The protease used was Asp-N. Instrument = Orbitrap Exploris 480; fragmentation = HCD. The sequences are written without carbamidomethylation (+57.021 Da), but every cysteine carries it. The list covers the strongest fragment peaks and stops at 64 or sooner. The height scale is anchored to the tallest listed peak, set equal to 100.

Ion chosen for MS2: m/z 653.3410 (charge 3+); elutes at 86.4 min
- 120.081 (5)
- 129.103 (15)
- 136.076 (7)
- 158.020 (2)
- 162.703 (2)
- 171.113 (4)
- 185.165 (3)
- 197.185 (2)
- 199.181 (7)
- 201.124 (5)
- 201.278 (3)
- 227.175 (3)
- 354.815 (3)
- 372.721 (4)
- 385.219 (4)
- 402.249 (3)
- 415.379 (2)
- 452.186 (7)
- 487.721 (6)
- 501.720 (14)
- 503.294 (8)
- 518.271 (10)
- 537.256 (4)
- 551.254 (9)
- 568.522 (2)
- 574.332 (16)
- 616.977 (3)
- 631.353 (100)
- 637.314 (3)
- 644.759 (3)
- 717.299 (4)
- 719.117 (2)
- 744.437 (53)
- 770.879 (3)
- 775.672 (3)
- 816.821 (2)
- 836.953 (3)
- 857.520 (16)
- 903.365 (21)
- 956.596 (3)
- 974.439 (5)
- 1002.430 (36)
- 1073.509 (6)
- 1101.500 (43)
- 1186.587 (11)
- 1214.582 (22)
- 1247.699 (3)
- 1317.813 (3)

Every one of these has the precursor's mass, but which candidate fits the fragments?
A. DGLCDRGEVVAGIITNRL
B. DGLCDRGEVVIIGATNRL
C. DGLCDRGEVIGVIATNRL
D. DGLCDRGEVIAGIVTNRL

The answer is DGLCDRGEVVIIGATNRL, option B.

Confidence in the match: 0.99
Ion assignments: 631.353 y6; 744.437 y7; 1101.500 b10; 1002.430 b9; 1214.582 b11; 903.365 b8; 574.332 y5; 857.520 y8; 501.720 b9²⁺; 1186.587 a11; 551.254 b10²⁺; 503.294 y4; 199.181 int. II-CO; 452.186 b8²⁺; 1073.509 a10; 974.439 a9; 372.721 y7²⁺; 385.219 y3-NH3; 171.113 int. GL; 717.299 b6; 956.596 y9; 402.249 y3; 227.175 int. II